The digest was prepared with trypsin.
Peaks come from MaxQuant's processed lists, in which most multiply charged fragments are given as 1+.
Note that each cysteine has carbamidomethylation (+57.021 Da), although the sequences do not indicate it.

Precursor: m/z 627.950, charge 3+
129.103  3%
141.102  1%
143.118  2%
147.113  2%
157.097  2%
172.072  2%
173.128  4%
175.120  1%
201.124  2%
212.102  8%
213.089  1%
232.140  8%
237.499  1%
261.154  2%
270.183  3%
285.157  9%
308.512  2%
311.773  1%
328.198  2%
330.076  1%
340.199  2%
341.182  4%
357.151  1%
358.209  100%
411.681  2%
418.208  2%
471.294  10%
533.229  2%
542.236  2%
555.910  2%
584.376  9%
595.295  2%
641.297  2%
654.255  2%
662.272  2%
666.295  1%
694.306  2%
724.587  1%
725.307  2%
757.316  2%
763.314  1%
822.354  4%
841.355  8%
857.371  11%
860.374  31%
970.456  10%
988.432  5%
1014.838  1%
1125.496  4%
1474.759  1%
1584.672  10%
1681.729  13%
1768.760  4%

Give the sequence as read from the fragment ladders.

A precursor at m/z 627.950 with charge 3+ means a neutral mass of 1880.828 Da.

y-ion ladder, read starting at the C-terminus, from H2O plus a proton (19.018):
y1 175.120: +156.102 = R
y2 232.140: +57.020 = G
y? 418.208: +186.068 = a mass that would fit W, or A + D, or E + G
y? 533.229: +115.021 = D
y? 662.272: +129.043 = E
y? 763.314: +101.042 = T
y? 860.374: +97.060 = P
y? 988.432: +128.058 = Q
y? 1125.496: +137.064 = H
y? 1584.672: +459.176 = a gap, not read here
y? 1681.729: +97.057 = P
y? 1768.760: +87.031 = S
Taking the last y ion from MH+ leaves 113.08 = L/I

Putting the steps together: LSP[459.176]HQPTED[186.068]GR. This is not a full sequence. Mass does not tell L from I, so L stands for either.

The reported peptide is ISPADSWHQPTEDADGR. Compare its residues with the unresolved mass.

459.176 = ADSW (calculated 459.175)
186.068 = AD (calculated 186.064)
Whole peptide: calculated 1880.829 Da, measured 1880.828.

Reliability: 99%
Ions assigned: y1 at 175.120 | y2 at 232.140 | y4 at 418.208 | y5 at 533.229 | y6 at 662.272 | y7 at 763.314 | y8 at 860.374 | y9 at 988.432 | y10 at 1125.496 | y13^2+ at 757.316 | y14 at 1584.672 | y15 at 1681.729 | y15^2+ at 841.355 | y16 at 1768.760 | b2 at 201.124 | b12-18^2+ at 666.295 | a2 at 173.128 | a3 at 270.183